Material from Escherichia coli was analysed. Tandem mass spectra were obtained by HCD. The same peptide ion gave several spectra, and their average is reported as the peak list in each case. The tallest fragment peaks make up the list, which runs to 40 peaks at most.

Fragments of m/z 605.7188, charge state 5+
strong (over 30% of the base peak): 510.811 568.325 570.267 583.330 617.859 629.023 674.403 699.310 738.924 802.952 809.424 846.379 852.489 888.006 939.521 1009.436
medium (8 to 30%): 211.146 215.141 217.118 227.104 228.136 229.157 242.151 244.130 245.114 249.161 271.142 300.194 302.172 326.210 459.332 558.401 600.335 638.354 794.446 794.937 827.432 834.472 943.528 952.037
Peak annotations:
- 211.146: internal IP
- 228.136: internal VQ
- 242.151: internal LQ
- 510.811: y9^2+
- 568.325: y10^2+
- 570.267: b6
- 617.859: y11^2+
- 674.403: y12^2+
- 699.310: b7
- 738.924: y13^2+
- 794.446: y14-NH3^2+
- 794.937: y14-NH3^2+ isotope
- 802.952: y14^2+
- 846.379: b8
- 852.489: y15^2+
- 888.006: y16^2+
- 943.528: y17-NH3^2+
- 952.037: y17^2+
- 1009.436: b9
Ranked matches:
1) RSGPGDEFYLQAVQELVDSALAHRIPR	near certain
PTMs: none
Formula: C133H210N40O41
Explained intensity: 67%
Protein: Protein YeeZ (yeeZ, P0AD12)
Order taken from the database: R1-D6, S19-R27